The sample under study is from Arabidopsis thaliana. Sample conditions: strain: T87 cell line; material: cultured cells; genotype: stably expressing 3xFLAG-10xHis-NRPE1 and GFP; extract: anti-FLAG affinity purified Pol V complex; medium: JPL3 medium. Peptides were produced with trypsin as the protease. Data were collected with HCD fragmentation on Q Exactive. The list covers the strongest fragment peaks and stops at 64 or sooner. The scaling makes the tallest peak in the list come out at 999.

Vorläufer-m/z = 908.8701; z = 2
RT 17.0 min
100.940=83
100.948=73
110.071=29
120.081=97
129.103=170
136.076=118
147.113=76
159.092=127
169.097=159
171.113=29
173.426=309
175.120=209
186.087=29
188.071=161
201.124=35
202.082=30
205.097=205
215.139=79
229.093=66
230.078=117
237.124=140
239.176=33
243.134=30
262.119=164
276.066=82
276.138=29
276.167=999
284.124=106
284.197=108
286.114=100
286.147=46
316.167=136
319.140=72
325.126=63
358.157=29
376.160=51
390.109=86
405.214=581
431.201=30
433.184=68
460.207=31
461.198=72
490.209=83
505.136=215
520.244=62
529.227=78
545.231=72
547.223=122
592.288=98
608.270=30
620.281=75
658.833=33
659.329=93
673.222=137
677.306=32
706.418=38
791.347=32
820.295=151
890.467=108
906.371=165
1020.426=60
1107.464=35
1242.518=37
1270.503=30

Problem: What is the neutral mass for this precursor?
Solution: Result 1815.726 Da; calc: (m/z − 1.00728) × 2.

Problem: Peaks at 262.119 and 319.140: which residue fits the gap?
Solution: Difference 57.021, in line with glycine (G) (residue mass 57.021).

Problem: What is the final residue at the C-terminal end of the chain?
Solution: Tryptophan [W].

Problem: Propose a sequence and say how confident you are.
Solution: REGGGYGGGDGGSYGGGGGGW - 99%

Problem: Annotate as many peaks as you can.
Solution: y(1) +W at 205.097; y(2) +G at 262.119; y(3) +G at 319.140; y(4) +G at 376.160; y(5) +G at 433.184; y(6) +G at 490.209; y(7) +G at 547.223; b(2) +RE at 286.147; b(6) at 620.281; b(7) +G at 677.306; b(9) +GG at 791.347; b(10) +D at 906.371; b(12) +GG at 1020.426; b(13) +S at 1107.464; b(14) +Y at 1270.503; b(13)-H2O++ at 545.231; a(6) at 592.288; a(14) at 1242.518; int(GGS) at 202.082; int(GGGG) at 229.093; int(GGD) at 230.078; imm(Y) at 136.076; imm(W) at 159.092

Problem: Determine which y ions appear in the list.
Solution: y1, y2, y3, y4, y5, y6 and y7.

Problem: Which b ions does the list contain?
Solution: b2, b6, b7, b9, b10, b12, b13 and b14.

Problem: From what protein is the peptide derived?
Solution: Glycine-rich RNA-binding protein 8 (RBG8, Q03251), residues 149 to 169; the same sequence is also encoded elsewhere (other genes: 1).

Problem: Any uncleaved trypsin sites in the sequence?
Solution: missed=1; after R1.